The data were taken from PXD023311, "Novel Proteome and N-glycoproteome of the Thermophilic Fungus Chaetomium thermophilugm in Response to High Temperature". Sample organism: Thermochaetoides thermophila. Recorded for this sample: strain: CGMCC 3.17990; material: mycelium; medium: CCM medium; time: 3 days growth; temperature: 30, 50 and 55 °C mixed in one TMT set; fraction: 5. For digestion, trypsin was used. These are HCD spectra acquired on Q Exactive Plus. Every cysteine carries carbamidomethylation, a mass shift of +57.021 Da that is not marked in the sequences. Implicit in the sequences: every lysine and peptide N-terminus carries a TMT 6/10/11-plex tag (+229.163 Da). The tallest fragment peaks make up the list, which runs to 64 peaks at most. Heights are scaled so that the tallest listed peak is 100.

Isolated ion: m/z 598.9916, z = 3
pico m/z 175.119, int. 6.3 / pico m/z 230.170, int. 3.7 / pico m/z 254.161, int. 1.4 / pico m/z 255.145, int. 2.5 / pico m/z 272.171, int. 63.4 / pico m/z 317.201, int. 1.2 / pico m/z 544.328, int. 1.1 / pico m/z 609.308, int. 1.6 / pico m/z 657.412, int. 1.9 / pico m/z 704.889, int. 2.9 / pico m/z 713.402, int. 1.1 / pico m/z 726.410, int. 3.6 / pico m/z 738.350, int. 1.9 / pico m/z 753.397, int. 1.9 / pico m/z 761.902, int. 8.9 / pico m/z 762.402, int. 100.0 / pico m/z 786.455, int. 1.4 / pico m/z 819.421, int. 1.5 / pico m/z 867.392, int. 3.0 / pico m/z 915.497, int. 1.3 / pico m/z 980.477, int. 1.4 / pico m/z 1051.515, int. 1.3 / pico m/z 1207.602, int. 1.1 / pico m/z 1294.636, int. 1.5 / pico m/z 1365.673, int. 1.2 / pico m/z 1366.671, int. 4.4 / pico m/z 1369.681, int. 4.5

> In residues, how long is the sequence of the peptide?
Peptide length = 11 residues.

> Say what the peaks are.
175.12 → y1
230.17 → tag ion
254.16 → y2-H2O
255.15 → y2-NH3
272.17 → y2
317.20 → b1
544.33 → int(AKD)
609.31 → b3
657.41 → int(LAKD)
704.89 → b8++
738.35 → b4
753.40 → b9-H2O++
762.40 → b9++
867.39 → b5
980.48 → b6
1051.52 → b7

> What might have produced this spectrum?
1. SYEEELAKDPR [very high, 99%]

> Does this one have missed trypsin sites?
After K8; 1 in total.

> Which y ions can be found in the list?
y1 and y2.

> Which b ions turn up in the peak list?
b1, b3, b4, b5, b6, b7, b8 and b9.

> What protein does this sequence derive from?
Maltose/maltodextrin-binding periplasmic protein (malE, P0AEX9, Escherichia coli), residues 332 to 342.